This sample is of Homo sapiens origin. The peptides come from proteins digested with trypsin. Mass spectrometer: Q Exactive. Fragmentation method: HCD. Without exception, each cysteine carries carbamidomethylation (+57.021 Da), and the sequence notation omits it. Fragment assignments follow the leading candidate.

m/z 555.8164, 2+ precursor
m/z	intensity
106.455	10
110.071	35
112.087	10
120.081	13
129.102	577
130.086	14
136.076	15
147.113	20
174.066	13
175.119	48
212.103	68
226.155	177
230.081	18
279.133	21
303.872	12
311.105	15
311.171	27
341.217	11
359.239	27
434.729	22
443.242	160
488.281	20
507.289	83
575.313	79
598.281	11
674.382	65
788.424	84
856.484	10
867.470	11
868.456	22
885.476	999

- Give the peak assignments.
  y(1)+ = 175.119, y(3)+ = 359.239, y(4)+ = 488.281, y(5)+ = 575.313, y(6)+ = 674.382, y(7)+ = 788.424, y(8)+ = 885.476, y(8)++ = 443.242, y(9)++ = 507.289, b(2)+ = 226.155, y(8)-H2O+ = 867.470, y(8)-NH3+ = 868.456, y(8)-NH3++ = 434.729, int(PN) = 212.103, int(PNV) = 311.171, int(PNVSEA) = 598.281, imm. R-NH3 = 112.087

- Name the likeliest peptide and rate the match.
  PKPNVSEALR
Chance of being right: 99%

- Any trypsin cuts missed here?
  None were missed.

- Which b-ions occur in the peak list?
  b2.